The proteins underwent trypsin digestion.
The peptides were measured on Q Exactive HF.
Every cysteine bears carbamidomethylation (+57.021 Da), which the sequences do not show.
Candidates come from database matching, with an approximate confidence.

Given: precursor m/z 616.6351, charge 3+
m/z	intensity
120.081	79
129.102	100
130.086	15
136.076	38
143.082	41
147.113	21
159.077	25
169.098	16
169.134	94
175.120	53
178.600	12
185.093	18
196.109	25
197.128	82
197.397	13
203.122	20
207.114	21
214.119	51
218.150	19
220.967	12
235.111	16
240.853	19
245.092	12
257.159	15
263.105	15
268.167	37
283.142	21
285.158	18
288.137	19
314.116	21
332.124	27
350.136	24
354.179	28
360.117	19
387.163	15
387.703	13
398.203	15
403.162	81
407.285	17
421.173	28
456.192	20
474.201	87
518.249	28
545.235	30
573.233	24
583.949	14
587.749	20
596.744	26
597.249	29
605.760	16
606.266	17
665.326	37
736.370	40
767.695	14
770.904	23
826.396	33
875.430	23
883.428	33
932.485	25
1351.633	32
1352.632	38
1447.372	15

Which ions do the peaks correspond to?
129.10 = y1-H2O+; 169.13 = a2+; 197.13 = b2+; 120.08 = imm F; 736.37 = y7+; 1352.63 = y12+ iso1; 665.33 = y6+; 883.43 = y8+; 826.40 = y15++; 1351.63 = y12+; 518.25 = y5+; 147.11 = y1+; 218.15 = y2+; 398.20 = PDGK internal; 130.09 = y1-NH3+

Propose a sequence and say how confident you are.
1) VPDGKPENQFAFNGEAK	0.99

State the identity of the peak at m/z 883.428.
Peak at m/z 883.428, assigned y8+: the last 8 residues (FAFNGEAK), charge 1+.

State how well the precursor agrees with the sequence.
Calc. m/z 616.6356, error -0.8 ppm.

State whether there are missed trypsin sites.
Zero.

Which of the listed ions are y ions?
y1, y2, y5, y6, y7, y8, y12 and y15.